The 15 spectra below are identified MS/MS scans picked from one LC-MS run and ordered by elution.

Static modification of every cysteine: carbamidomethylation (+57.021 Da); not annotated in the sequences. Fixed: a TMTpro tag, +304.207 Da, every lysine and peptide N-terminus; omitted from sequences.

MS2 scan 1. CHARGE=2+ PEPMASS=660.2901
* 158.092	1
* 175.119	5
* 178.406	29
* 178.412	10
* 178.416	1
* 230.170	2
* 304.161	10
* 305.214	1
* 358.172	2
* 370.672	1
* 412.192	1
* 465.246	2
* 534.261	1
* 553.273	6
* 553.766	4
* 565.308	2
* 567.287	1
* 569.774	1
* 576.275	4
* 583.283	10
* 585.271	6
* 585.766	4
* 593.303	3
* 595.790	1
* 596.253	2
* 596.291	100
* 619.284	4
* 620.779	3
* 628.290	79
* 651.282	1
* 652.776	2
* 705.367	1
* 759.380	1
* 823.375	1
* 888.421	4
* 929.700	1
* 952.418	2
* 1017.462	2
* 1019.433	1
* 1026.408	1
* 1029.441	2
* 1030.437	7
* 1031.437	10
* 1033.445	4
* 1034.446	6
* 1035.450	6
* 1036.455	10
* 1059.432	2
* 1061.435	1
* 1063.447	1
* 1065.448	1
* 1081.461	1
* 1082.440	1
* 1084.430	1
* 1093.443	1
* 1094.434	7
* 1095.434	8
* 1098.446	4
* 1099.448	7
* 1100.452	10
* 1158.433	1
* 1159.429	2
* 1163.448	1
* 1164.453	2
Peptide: CQM[Oxidation]M[Oxidation]EER (confidence 90%)
Molecular formula: C44[13C]7H87N13[15N]2O19S3 | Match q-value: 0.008
Fragment annotation:
- 175.119: y1
- 304.161: y2
- 465.246: b1
- 593.303: b2
- 158.092: y1-17
- 576.275: b2-17
- 823.375: b4-64
- 952.418: b5-64
- 1081.461: b6-64
- 565.308: a2
- 628.290: precursor-64(2+)
- 651.282: precursor-18(2+)
- 305.214: cleaved tag

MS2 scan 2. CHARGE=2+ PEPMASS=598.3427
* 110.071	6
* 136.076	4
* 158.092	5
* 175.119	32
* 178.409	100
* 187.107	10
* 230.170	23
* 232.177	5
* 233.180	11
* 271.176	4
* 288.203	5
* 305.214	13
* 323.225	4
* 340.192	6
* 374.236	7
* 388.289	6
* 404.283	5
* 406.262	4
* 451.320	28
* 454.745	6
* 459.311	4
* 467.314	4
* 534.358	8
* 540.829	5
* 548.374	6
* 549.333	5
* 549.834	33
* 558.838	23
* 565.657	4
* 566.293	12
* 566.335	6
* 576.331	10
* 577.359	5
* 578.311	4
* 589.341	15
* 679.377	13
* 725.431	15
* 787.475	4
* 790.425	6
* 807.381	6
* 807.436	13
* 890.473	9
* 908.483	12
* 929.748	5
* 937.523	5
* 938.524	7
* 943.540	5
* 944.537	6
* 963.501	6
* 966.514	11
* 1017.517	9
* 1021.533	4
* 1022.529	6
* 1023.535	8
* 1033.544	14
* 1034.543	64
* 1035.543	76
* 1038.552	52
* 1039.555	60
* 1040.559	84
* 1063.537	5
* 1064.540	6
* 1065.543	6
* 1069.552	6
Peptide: M[Oxidation]NLQTLR (confidence 90%)
Molecular formula: C44[13C]7H91N13[15N]2O15S | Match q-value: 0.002
Fragment annotation:
- 175.119: y1
- 288.203: y2
- 566.293: b2
- 679.377: b3
- 807.436: b4
- 908.483: b5
- 158.092: y1-17
- 271.176: y2-17
- 890.473: b5-18
- 589.341: precursor-18(2+)
- 305.214: cleaved tag

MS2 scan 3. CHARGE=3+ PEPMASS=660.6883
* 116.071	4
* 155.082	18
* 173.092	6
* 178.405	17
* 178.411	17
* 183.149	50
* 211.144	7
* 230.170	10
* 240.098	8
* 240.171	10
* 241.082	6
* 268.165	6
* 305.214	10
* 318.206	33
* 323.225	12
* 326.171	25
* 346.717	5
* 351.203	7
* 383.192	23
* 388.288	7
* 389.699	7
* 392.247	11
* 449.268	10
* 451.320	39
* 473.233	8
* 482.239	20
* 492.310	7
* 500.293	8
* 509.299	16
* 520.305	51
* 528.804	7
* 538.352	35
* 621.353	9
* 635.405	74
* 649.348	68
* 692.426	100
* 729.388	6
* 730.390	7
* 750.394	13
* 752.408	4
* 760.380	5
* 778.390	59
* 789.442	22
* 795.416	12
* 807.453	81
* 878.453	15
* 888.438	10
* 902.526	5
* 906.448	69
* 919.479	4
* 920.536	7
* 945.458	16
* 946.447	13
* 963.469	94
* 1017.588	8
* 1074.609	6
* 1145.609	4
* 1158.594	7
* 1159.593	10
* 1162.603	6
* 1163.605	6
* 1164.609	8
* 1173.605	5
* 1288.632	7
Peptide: SGAEEQGPIDGPSK (confidence 99%)
Molecular formula: C72[13C]14H140N18[15N]4O30 | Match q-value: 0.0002
Fragment annotation:
- 451.320: y1
- 538.352: y2
- 635.405: y3
- 318.206: y3(2+)
- 692.426: y4
- 346.717: y4(2+)
- 807.453: y5
- 920.536: y6
- 1017.588: y7
- 509.299: y7(2+)
- 1074.609: y8
- 392.247: b1
- 449.268: b2
- 520.305: b3
- 649.348: b4
- 778.390: b5
- 906.448: b6
- 963.469: b7
- 1173.605: b9
- 1288.632: b10
- 789.442: y5-18
- 902.526: y6-18
- 500.293: y7-18(2+)
- 528.804: y8-18(2+)
- 760.380: b5-18
- 888.438: b6-18
- 945.458: b7-18
- 946.447: b7-17
- 492.310: a3
- 621.353: a4
- 750.394: a5
- 878.453: a6
- 1145.609: a9
- 155.082: internal GP
- 183.149: internal PI-28
- 211.144: internal PI
- 268.165: internal GPI
- 326.171: internal PID
- 383.192: internal GPID
- 305.214: cleaved tag

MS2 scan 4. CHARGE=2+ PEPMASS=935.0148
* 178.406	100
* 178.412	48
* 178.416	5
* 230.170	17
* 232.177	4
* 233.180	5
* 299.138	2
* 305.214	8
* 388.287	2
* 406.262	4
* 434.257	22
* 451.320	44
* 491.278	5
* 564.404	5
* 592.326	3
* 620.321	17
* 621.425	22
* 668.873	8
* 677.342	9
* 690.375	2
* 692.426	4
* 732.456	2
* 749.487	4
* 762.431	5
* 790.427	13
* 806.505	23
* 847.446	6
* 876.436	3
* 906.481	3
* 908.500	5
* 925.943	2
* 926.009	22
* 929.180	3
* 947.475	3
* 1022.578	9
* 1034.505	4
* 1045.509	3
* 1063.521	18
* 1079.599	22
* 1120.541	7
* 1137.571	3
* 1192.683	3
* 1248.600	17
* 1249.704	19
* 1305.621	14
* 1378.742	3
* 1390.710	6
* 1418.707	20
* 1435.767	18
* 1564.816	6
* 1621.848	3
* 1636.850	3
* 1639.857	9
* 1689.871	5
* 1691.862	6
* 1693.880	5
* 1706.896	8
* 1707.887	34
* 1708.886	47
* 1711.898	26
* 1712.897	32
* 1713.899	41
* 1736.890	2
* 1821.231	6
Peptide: EGEGLGSEGQGIK (confidence 99%)
Molecular formula: C67[13C]14H135N17[15N]4O28 | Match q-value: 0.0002
Fragment annotation:
- 451.320: y1
- 564.404: y2
- 621.425: y3
- 749.487: y4
- 806.505: y5
- 1022.578: y7
- 1079.599: y8
- 1192.683: y9
- 1249.704: y10
- 1378.742: y11
- 1435.767: y12
- 434.257: b1
- 491.278: b2
- 620.321: b3
- 677.342: b4
- 790.427: b5
- 847.446: b6
- 1063.521: b8
- 1120.541: b9
- 1248.600: b10
- 1305.621: b11
- 1418.707: b12
- 732.456: y4-17
- 1045.509: b8-18
- 406.262: a1
- 592.326: a3
- 762.431: a5
- 1390.710: a12
- 926.009: precursor-18(2+)
- 305.214: cleaved tag

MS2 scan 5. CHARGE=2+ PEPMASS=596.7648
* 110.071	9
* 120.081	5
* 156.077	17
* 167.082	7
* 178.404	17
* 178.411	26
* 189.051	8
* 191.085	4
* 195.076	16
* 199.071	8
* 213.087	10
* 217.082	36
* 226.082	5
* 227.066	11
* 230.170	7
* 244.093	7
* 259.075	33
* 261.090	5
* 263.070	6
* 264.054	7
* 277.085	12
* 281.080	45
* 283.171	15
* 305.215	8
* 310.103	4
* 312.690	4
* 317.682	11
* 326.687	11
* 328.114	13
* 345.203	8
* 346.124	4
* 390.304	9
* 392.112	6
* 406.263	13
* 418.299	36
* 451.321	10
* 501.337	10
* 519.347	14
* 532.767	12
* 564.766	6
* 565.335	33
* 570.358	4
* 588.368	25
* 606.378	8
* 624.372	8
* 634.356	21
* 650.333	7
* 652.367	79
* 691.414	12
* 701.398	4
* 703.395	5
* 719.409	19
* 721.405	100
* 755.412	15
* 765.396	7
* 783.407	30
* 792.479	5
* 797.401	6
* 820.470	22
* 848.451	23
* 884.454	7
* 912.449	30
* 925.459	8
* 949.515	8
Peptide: LM[Oxidation]SMEM[Oxidation]D (confidence 99%)
Molecular formula: C41[13C]7H82N8[15N]2O18S3 | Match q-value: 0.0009
Fragment annotation:
- 281.080: y2
- 418.299: b1
- 565.335: b2
- 652.367: b3
- 783.407: b4
- 912.449: b5
- 217.082: y2-64
- 263.070: y2-18
- 346.124: y3-64
- 392.112: y3-18
- 501.337: b2-64
- 588.368: b3-64
- 634.356: b3-18
- 719.409: b4-64
- 765.396: b4-18
- 848.451: b5-64
- 390.304: a1
- 624.372: a3
- 755.412: a4
- 884.454: a5
- 564.766: precursor-64(2+)
- 305.215: cleaved tag

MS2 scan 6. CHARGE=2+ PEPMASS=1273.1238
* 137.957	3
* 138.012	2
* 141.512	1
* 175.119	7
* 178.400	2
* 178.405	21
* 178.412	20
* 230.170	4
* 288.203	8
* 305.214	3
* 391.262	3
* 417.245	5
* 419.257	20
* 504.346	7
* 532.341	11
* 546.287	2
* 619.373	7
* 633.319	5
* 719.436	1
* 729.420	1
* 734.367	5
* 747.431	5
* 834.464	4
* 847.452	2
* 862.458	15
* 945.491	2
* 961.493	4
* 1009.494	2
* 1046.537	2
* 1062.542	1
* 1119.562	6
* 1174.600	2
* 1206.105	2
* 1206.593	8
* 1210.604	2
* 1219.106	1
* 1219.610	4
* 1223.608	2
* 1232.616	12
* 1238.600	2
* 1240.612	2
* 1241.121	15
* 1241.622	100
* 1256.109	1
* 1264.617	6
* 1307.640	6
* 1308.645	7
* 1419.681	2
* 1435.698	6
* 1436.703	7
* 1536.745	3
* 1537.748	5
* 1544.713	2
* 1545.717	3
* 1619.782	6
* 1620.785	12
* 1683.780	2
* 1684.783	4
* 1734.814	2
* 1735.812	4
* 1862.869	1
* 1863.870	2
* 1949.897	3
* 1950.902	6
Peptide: NISQDM[Oxidation]TQTSGTNLTSEELR (confidence 99%)
Molecular formula: C96[13C]7H174N28[15N]2O42S | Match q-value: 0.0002
Fragment annotation:
- 175.119: y1
- 288.203: y2
- 417.245: y3
- 546.287: y4
- 633.319: y5
- 734.367: y6
- 847.452: y7
- 961.493: y8
- 1062.542: y9
- 1119.562: y10
- 1206.593: y11
- 1307.640: y12
- 1435.698: y13
- 1536.745: y14
- 1683.780: y15
- 419.257: b1
- 532.341: b2
- 619.373: b3
- 747.431: b4
- 862.458: b5
- 1009.494: b6
- 1238.600: b8
- 1619.782: y15-64
- 1734.814: y16-64
- 1862.869: y17-64
- 1949.897: y18-64
- 729.420: b4-18
- 945.491: b6-64
- 1046.537: b7-64
- 1174.600: b8-64
- 391.262: a1
- 504.346: a2
- 719.436: a4
- 834.464: a5
- 1210.604: a8
- 1241.121: precursor-64(2+)
- 1264.617: precursor-17(2+)
- 305.214: cleaved tag
- 1308.645: y12 M+1
- 1436.703: y13 M+1
- 1537.748: y14 M+1
- 1863.870: y17-64 M+1
- 1950.902: y18-64 M+1

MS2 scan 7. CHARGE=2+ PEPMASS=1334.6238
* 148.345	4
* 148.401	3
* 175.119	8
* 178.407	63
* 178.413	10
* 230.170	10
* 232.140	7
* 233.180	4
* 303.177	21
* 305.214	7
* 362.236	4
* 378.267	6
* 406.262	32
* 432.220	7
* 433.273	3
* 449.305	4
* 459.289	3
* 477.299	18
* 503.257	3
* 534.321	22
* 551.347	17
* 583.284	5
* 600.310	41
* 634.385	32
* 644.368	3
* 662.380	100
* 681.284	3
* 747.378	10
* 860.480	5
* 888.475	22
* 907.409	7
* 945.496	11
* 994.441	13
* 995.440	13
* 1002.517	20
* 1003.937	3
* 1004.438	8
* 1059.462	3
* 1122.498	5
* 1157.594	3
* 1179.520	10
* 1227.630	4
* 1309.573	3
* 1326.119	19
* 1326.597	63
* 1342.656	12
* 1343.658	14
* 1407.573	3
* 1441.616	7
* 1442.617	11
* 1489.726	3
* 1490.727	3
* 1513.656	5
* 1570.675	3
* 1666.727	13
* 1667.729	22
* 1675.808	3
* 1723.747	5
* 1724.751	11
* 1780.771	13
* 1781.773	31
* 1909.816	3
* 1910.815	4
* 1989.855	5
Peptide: TAGQPEGGPGADFGQSCFPAEAGR (confidence 99%)
Molecular formula: C107[13C]7H171N31[15N]2O39S | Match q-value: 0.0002
Fragment annotation:
- 175.119: y1
- 232.140: y2
- 303.177: y3
- 432.220: y4
- 503.257: y5
- 600.310: y6
- 747.378: y7
- 907.409: y8
- 994.441: y9
- 1122.498: y10
- 1179.520: y11
- 1326.597: y12
- 1441.616: y13
- 1666.727: y16
- 1723.747: y17
- 1780.771: y18
- 1909.816: y19
- 1003.937: y20(2+)
- 406.262: b1
- 477.299: b2
- 534.321: b3
- 662.380: b4
- 888.475: b6
- 945.496: b7
- 1002.517: b8
- 1227.630: b11
- 1342.656: b12
- 1489.726: b13
- 583.284: y6-17
- 1309.573: y12-17
- 1989.855: y20-17
- 1059.462: y21-17(2+)
- 459.289: b2-18
- 644.368: b4-18
- 378.267: a1
- 449.305: a2
- 634.385: a4
- 860.480: a6
- 1326.119: precursor-17(2+)
- 305.214: cleaved tag
- 995.440: y9 M+1
- 1343.658: b12 M+1
- 1442.617: y13 M+1
- 1490.727: b13 M+1
- 1667.729: y16 M+1
- 1910.815: y19 M+1

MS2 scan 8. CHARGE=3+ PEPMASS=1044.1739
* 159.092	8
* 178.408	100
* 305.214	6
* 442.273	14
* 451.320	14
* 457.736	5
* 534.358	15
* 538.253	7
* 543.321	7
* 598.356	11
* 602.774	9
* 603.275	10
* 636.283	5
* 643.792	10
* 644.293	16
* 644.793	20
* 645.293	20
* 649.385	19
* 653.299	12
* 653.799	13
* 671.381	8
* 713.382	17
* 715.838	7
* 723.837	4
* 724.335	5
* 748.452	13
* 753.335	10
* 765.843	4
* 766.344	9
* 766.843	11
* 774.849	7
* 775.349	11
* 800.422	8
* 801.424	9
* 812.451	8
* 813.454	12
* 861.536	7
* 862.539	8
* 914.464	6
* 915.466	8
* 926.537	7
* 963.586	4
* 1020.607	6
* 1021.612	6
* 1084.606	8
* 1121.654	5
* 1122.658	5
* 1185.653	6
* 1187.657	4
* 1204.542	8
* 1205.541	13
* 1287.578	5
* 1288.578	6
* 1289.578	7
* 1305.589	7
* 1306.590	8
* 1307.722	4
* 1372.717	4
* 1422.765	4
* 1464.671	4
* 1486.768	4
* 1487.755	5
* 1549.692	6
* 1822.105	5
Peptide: HTQENCETWGVNGETGTLVDM[Oxidation]K (confidence 90%)
Molecular formula: C119[13C]14H210N32[15N]4O46S2 | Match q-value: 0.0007
Fragment annotation:
- 451.320: y1
- 598.356: y2
- 713.382: y3
- 812.451: y4
- 442.273: b1
- 543.321: b2
- 671.381: b3
- 800.422: b4
- 914.464: b5
- 457.736: b5(2+)
- 534.358: y2-64
- 649.385: y3-64
- 748.452: y4-64
- 861.536: y5-64
- 643.792: b8-18(2+)
- 159.092: imm W
- 305.214: cleaved tag
- 862.539: y5-64 M+1

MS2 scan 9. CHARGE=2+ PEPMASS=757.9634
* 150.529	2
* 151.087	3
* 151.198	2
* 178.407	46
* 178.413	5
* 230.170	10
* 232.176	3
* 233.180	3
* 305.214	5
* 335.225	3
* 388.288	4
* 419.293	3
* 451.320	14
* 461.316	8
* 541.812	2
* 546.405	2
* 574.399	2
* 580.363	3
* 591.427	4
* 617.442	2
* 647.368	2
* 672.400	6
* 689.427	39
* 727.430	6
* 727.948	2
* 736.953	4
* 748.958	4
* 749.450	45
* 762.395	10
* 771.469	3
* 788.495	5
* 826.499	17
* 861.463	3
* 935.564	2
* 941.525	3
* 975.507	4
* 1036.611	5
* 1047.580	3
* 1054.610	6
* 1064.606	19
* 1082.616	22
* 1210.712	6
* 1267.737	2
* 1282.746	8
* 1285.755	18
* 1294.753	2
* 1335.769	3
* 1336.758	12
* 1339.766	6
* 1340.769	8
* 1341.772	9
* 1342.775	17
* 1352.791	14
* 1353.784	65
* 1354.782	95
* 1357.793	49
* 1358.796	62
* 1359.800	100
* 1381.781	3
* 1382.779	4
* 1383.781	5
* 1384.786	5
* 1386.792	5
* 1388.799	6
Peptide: RLDVFEK (confidence 99%)
Molecular formula: C57[13C]14H117N13[15N]4O18 | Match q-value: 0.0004
Fragment annotation:
- 451.320: y1
- 580.363: y2
- 727.430: y3
- 826.499: y4
- 941.525: y5
- 1054.610: y6
- 461.316: b1
- 574.399: b2
- 689.427: b3
- 788.495: b4
- 935.564: b5
- 1064.606: b6
- 672.400: b3-17
- 771.469: b4-17
- 1047.580: b6-17
- 546.405: a2
- 1036.611: a6
- 748.958: precursor-18(2+)
- 749.450: precursor-17(2+)
- 305.214: cleaved tag

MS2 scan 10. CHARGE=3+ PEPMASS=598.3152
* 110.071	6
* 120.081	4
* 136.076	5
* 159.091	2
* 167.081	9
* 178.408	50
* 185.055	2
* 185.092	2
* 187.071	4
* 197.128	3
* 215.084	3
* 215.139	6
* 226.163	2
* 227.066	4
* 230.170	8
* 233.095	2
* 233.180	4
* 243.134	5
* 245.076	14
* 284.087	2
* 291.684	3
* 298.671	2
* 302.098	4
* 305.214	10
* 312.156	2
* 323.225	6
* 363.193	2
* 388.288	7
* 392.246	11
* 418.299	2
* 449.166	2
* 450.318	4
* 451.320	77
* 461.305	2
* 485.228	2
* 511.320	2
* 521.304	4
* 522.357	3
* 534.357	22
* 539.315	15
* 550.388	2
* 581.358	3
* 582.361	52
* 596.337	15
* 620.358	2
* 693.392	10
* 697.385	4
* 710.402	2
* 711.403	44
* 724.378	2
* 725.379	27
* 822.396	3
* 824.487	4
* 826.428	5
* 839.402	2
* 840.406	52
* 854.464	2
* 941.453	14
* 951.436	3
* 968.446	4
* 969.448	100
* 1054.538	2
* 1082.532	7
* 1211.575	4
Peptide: SFGEDEIEMK (confidence 99%)
Molecular formula: C66[13C]14H127N13[15N]4O26S | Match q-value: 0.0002
Fragment annotation:
- 451.320: y1
- 226.163: y1(2+)
- 582.361: y2
- 291.684: y2(2+)
- 711.403: y3
- 824.487: y4
- 392.246: b1
- 539.315: b2
- 596.337: b3
- 725.379: b4
- 840.406: b5
- 969.448: b6
- 1082.532: b7
- 1211.575: b8
- 693.392: y3-18
- 521.304: b2-18
- 822.396: b5-18
- 951.436: b6-18
- 511.320: a2
- 697.385: a4
- 941.453: a6
- 1054.538: a7
- 187.071: internal GE
- 215.139: internal EI-28
- 227.066: internal ED-18
- 243.134: internal EI
- 245.076: internal ED
- 284.087: internal GED-18
- 302.098: internal GED
- 449.166: internal FGED
- 120.081: imm F
- 305.214: cleaved tag

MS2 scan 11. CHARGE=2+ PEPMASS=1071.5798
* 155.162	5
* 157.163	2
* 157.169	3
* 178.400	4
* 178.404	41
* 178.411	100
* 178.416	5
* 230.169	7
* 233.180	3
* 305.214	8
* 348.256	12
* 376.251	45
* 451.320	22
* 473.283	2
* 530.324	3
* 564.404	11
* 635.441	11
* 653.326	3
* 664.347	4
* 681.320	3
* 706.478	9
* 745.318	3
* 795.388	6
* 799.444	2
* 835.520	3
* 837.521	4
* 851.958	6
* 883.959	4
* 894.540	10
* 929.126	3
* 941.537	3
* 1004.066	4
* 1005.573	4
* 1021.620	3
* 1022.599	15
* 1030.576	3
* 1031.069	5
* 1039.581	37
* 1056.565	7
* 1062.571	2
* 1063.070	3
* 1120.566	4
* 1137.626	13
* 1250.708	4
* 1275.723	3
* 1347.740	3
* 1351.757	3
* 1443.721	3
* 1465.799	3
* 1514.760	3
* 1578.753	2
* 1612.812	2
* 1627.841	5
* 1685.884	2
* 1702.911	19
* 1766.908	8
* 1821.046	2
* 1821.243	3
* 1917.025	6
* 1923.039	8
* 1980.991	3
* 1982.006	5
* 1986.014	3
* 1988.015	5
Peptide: APGM[Oxidation]NTIDQGMAALK (confidence 99%)
Molecular formula: C79[13C]14H158N20[15N]4O28S2 | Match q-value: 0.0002
Fragment annotation:
- 451.320: y1
- 564.404: y2
- 635.441: y3
- 706.478: y4
- 837.521: y5
- 894.540: y6
- 1022.599: y7
- 1137.626: y8
- 1250.708: y9
- 1351.757: y10
- 1465.799: y11
- 1766.908: y14
- 883.959: y14(2+)
- 376.251: b1
- 530.324: b3
- 1120.566: b8
- 1578.753: b13
- 1005.573: y7-17
- 1702.911: y14-64
- 851.958: y14-64(2+)
- 941.537: b7-64
- 1056.565: b8-64
- 1443.721: b12-64
- 1514.760: b13-64
- 1627.841: b14-64
- 348.256: a1
- 1039.581: precursor-64(2+)
- 1062.571: precursor-18(2+)
- 1063.070: precursor-17(2+)
- 305.214: cleaved tag

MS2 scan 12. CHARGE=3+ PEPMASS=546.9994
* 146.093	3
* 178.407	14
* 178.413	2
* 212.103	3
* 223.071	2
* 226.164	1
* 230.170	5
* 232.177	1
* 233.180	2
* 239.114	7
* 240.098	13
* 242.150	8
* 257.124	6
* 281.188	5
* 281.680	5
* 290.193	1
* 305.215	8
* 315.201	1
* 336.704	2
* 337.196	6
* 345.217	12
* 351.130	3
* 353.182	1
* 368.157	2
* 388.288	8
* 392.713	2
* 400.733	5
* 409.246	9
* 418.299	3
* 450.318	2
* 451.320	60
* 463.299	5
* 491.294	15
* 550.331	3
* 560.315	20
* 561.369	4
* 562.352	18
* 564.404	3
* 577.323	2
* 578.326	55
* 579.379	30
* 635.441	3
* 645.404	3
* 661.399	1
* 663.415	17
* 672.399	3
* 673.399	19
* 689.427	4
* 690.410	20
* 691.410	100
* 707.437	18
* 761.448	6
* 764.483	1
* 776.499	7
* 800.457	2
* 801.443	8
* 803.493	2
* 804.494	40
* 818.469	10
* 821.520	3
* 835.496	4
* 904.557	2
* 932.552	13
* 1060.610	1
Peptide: WSLLQQQK (confidence 99%)
Molecular formula: C63[13C]14H125N15[15N]4O19 | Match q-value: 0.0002
Fragment annotation:
- 451.320: y1
- 226.164: y1(2+)
- 579.379: y2
- 290.193: y2(2+)
- 707.437: y3
- 835.496: y4
- 491.294: b1
- 578.326: b2
- 691.410: b3
- 804.494: b4
- 932.552: b5
- 1060.610: b6
- 561.369: y2-18
- 562.352: y2-17
- 281.680: y2-17(2+)
- 689.427: y3-18
- 690.410: y3-17
- 818.469: y4-17
- 560.315: b2-18
- 673.399: b3-18
- 463.299: a1
- 550.331: a2
- 663.415: a3
- 776.499: a4
- 904.557: a5
- 242.150: internal LQ
- 257.124: internal QQ
- 305.215: cleaved tag

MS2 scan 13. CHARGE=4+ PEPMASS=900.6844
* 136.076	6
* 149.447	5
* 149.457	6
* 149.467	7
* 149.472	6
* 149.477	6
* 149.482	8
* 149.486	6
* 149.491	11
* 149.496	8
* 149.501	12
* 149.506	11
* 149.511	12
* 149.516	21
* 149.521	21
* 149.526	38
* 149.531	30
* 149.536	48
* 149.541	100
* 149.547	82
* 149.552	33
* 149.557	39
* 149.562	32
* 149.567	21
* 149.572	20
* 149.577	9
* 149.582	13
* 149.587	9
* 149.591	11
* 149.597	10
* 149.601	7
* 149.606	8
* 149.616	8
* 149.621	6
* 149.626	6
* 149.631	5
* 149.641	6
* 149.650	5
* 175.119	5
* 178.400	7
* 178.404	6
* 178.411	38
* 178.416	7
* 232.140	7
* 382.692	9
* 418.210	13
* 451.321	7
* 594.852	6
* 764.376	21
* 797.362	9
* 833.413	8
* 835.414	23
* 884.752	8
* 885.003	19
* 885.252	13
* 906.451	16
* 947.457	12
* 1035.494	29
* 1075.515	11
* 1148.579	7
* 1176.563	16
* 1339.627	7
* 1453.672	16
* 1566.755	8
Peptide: DTEGGAAEINCNGVIEVINYTQNSNNETLR (confidence 90%)
Molecular formula: C142[13C]7H240N42[15N]2O57S | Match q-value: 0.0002
Fragment annotation:
- 175.119: y1
- 833.413: y7
- 947.457: y8
- 1075.515: y9
- 1176.563: y10
- 1339.627: y11
- 1453.672: y12
- 1566.755: y13
- 764.376: b5
- 835.414: b6
- 906.451: b7
- 1035.494: b8
- 1148.579: b9
- 136.076: imm Y

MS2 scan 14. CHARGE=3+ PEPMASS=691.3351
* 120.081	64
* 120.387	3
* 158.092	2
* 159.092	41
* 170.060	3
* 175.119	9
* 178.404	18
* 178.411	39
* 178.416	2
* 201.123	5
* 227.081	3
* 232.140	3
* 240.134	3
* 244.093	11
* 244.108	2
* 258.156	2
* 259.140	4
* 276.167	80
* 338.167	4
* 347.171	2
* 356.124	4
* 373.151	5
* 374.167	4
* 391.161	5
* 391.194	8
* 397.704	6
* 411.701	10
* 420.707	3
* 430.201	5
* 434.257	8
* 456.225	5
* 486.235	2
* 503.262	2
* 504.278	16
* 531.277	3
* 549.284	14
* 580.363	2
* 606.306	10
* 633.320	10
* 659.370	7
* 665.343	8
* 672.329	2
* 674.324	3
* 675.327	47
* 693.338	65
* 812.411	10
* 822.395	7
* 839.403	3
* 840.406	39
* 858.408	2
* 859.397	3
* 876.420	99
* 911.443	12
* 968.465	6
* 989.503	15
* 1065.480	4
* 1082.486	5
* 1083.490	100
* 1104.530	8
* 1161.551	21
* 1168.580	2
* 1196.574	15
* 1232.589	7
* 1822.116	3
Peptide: EDGSFAGDIWGEIDTR (confidence 99%)
Molecular formula: C84[13C]7H135N21[15N]2O32 | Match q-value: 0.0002
Fragment annotation:
- 175.119: y1
- 276.167: y2
- 391.194: y3
- 504.278: y4
- 633.320: y5
- 876.420: y7
- 989.503: y8
- 1104.530: y9
- 1161.551: y10
- 1232.589: y11
- 434.257: b1
- 549.284: b2
- 606.306: b3
- 693.338: b4
- 840.406: b5
- 911.443: b6
- 968.465: b7
- 1083.490: b8
- 1196.574: b9
- 158.092: y1-17
- 258.156: y2-18
- 259.140: y2-17
- 374.167: y3-17
- 672.329: y6-18
- 858.408: y7-18
- 859.397: y7-17
- 430.201: y7-17(2+)
- 531.277: b2-18
- 675.327: b4-18
- 822.395: b5-18
- 1065.480: b8-18
- 665.343: a4
- 812.411: a5
- 1168.580: a9
- 244.093: internal AGD
- 244.108: internal WG
- 373.151: internal WGE
- 391.161: internal FAGD
- 486.235: internal IWGE
- 120.081: imm F
- 159.092: imm W

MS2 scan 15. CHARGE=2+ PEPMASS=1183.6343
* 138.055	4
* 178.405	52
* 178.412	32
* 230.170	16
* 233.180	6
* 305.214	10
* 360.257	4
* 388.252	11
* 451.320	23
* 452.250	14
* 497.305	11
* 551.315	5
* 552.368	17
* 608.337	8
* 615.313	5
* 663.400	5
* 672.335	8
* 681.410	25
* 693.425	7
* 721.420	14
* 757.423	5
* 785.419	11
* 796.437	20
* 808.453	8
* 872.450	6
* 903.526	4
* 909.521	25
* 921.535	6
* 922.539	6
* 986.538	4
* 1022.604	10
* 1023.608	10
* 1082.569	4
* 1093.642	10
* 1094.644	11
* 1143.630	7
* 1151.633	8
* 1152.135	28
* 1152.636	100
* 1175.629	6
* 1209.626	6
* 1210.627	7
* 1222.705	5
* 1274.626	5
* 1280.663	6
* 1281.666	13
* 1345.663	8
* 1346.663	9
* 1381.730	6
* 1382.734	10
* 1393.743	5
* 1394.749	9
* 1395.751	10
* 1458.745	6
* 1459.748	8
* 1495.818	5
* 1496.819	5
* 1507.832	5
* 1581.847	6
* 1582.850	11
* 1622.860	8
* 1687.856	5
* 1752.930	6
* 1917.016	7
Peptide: M[Oxidation]YGISLCQAILDETK (confidence 99%)
Molecular formula: C91[13C]14H174N20[15N]4O32S2 | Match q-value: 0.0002
Fragment annotation:
- 451.320: y1
- 552.368: y2
- 681.410: y3
- 796.437: y4
- 909.521: y5
- 1022.604: y6
- 1093.642: y7
- 1381.730: y9
- 1581.847: y11
- 452.250: b1
- 615.313: b2
- 672.335: b3
- 785.419: b4
- 872.450: b5
- 663.400: y3-18
- 551.315: b2-64
- 608.337: b3-64
- 721.420: b4-64
- 808.453: b5-64
- 921.535: b6-64
- 1209.626: b8-64
- 1280.663: b9-64
- 1393.743: b10-64
- 757.423: a4
- 1151.633: precursor-64(2+)
- 305.214: cleaved tag
- 922.539: b6-64 M+1
- 1023.608: y6 M+1
- 1094.644: y7 M+1
- 1210.627: b8-64 M+1
- 1382.734: y9 M+1
- 1582.850: y11 M+1

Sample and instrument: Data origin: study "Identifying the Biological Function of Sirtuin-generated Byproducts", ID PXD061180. Sample species: Homo sapiens. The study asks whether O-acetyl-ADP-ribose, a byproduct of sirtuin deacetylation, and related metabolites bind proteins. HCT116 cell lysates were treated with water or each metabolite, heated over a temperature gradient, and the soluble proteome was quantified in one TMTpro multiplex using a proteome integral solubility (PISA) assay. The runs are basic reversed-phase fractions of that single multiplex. Conditions of this sample: strain: HCT116; material: cell lysate; extract: soluble fraction after 48-58 °C heat gradient; multiplexed treatments: water control, O-acetyl-ADP-ribose, ADP-ribose, nicotinamide, NAD, AMP (1 mM each). Peptides were produced with trypsin as the protease. Fragmentation by HCD; spectra measured on Orbitrap Fusion Lumos.